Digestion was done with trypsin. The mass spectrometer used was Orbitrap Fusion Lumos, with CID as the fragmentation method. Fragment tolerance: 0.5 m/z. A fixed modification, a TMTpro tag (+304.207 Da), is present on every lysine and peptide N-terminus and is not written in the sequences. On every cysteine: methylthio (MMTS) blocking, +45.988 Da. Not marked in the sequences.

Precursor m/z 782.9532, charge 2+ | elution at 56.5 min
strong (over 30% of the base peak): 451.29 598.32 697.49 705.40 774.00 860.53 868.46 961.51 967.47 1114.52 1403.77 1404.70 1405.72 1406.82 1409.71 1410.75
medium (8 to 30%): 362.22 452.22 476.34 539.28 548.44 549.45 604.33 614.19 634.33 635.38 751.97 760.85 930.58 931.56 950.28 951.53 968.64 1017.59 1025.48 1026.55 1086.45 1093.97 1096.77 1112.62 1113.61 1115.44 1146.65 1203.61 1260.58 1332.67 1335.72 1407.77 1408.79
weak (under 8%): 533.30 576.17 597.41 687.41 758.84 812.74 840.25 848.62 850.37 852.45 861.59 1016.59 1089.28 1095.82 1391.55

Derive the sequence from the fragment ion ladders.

The 2+ precursor ion, m/z 782.9532, has neutral mass 1563.892 Da.

y ladder (C-terminus first), start = water + proton (19.018):
y1 451.29: +432.27 = K(+304.21)
y2 598.32: +147.03 = F
y3 697.49: +99.17 = V
y4 860.53: +163.04 = Y
y5 961.51: +100.98 = T
y? 1146.65: +185.14 = a gap, perhaps A + N, or G + Q
y? 1203.61: +56.96 = G
MH+ exceeds the last y ion by 361.29, corresponding to G with the terminal +304.21

b-ion series, N-terminus onward, starting at 1.007 (a proton):
b1 362.22: +361.21 = G with the terminal +304.21
b? 476.34: +114.12 = a mass that would fit N, or G + G
b? 533.30: +56.96 = G
b? 604.33: +71.03 = A
b? 705.40: +101.07 = T
b? 868.46: +163.06 = Y
b? 967.47: +99.01 = V
b? 1114.52: +147.05 = F
From the end of the b ladder to the whole peptide (MH+, less water): 432.37 = K(+304.21)

Joining the ladders at b 476.34 and y 1146.65: 57.08 = G

Peptide match GGGGATYVFK; calc. mass 1563.891 Da.

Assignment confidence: 99%
Ion assignments: {"y1": 451.29, "y2": 598.32, "y3": 697.49, "y4": 860.53, "y5": 961.51, "y8": 1146.65, "y9": 1203.61, "b1": 362.22, "b3": 476.34, "b4": 533.30, "b5": 604.33, "b6": 705.40, "b7": 868.46, "b8": 967.47, "b9": 1114.52, "b6-H2O": 687.41, "b7-H2O": 850.37, "p-H2O++": 774.00, "y4 isotope": 861.59, "b8 isotope": 968.64, "b9 isotope": 1115.44}